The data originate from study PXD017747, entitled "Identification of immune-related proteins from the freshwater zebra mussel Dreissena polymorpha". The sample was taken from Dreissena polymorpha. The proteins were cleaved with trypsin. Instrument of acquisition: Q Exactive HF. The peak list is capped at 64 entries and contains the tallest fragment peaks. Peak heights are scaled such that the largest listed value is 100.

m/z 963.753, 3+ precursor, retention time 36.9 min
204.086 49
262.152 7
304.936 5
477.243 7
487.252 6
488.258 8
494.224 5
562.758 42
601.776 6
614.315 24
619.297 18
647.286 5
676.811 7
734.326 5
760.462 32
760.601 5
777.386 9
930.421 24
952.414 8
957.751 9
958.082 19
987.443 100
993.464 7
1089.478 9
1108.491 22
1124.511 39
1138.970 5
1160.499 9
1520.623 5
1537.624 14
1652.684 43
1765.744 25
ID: RSGIAEYSEDNAEDDLHGGMQHSQSR [near certain, 99%]
PTMs: none | Elemental formula: C115H177N39O47S | Monoisotopic mass: 2888.2380 Da | Matched intensity: 75% | Bonds covered: 13 of 25 | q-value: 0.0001 | Protein's organism: Dreissena polymorpha | Residues the ladder does not order: R1-E6, S8-E9, N11-A12, G19-H22, S23-Q24, S25-R26
Labelled peaks: 262.152: y2 +SR, 477.243: y4 +SQ, 930.421: y8, 987.443: y9 +G, 494.224: y9(2+), 1124.511: y10 +H, 562.758: y10(2+), 619.297: y11(2+) +L, 676.811: y12(2+) +D, 734.326: y13(2+) +D, 614.315: b6, 777.386: b7 +Y, 993.464: b9 +SE, 1108.491: b10 +D, 647.286: b12(2+) +NA, 1537.624: b14 +ED, 1652.684: b15 +D, 1765.744: b16 +L, 1520.623: b14-NH3, 957.751: precursor-H2O(3+), 958.082: precursor-NH3(3+)